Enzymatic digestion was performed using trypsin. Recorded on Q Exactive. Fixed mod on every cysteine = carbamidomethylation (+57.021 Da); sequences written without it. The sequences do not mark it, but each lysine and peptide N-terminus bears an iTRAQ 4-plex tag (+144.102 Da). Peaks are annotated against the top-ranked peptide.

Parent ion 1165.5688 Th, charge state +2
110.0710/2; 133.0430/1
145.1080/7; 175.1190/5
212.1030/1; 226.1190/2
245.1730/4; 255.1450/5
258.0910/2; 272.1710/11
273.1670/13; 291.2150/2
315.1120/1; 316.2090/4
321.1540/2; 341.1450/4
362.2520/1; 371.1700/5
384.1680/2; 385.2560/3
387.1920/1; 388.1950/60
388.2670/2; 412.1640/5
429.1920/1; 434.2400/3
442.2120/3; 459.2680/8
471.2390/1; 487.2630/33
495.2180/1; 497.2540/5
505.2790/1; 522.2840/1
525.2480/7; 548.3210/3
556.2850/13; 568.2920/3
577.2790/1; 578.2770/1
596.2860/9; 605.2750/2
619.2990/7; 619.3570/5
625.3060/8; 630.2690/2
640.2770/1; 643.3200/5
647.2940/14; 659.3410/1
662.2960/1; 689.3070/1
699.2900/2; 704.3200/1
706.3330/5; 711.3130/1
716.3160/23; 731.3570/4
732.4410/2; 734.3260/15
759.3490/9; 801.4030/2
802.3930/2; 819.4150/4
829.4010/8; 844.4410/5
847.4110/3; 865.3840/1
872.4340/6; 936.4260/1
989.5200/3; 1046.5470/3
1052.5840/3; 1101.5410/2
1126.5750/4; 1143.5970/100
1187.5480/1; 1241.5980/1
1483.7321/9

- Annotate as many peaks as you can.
  - 175.1190: y1
- 272.1710: y2
- 385.2560: y3
- 548.3210: y4
- 619.3570: y5
- 732.4410: y6
- 989.5200: y8
- 1046.5470: y9
- 1143.5970: y10
- 1483.7321: y13
- 273.1670: b1
- 388.1950: b2
- 487.2630: b3
- 647.2940: b4
- 734.3260: b5
- 847.4110: b6
- 1187.5480: b9
- 255.1450: y2-NH3
- 1126.5750: y10-NH3
- 1241.5980: y11-NH3
- 371.1700: b2-NH3
- 630.2690: b4-NH3
- 716.3160: b5-H2O
- 829.4010: b6-H2O
- 245.1730: a1
- 459.2680: a3
- 619.2990: a4
- 706.3330: a5
- 819.4150: a6
- 226.1190: internal PQ
- 258.0910: internal PC
- 315.1120: internal GPC
- 341.1450: internal PQD
- 412.1640: internal PGPC
- 442.2120: internal PCLA
- 495.2180: internal PQDPG
- 525.2480: internal PGPCL
- 596.2860: internal PGPCLA
- 605.2750: internal PCLAY
- 133.0430: immonium C(cam)
- 145.1080: whole tag

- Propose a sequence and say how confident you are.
  * QDVCSLPQDPGPCLAYLPR 0.99

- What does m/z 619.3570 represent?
  That's y5 at m/z 619.3570, in other words the last 5 residues (AYLPR), charge 1+.

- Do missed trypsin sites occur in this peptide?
  None were missed.

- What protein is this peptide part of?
  WAP four-disulfide core domain protein 6A (Wfdc6a, Q3UW55), residues 74 to 92.